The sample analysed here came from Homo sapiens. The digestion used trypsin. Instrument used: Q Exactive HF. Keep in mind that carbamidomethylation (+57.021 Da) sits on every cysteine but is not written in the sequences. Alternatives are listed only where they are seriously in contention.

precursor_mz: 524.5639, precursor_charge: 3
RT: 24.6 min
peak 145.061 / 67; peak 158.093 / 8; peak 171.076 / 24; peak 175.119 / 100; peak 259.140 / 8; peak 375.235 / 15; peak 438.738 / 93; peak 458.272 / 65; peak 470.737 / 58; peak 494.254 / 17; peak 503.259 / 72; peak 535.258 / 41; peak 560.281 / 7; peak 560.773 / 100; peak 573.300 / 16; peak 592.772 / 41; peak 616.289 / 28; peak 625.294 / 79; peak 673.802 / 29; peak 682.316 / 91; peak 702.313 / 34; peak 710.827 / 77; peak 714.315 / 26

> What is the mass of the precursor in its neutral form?
Result 1570.670 Da; calc: (m/z − 1.00728) × 3.

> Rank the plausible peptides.
SGNEDEFRN[+0.9840]M[+15.9949]VTR
Confidence: 95%
Other candidates: -

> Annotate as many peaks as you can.
145.061 -> b(2); 158.093 -> y(1)-17; 175.119 -> y(1); 259.140 -> y(2)-17; 375.235 -> y(3); 438.738 -> y(7)-64^2; 458.272 -> y(4)-64; 470.737 -> y(7)^2; 503.259 -> y(8)-64^2; 535.258 -> y(8)^2; 560.773 -> y(9)-64^2; 573.300 -> y(5)-64; 592.772 -> y(9)^2; 682.316 -> y(11)-64^2; 714.315 -> y(11)^2

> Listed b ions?
b2.

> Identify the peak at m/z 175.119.
The peak at m/z 175.119 is y(1): the last residue (R), charge 1+.

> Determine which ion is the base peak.
Peak at m/z 175.119, assigned y(1): the last residue (R), charge 1+.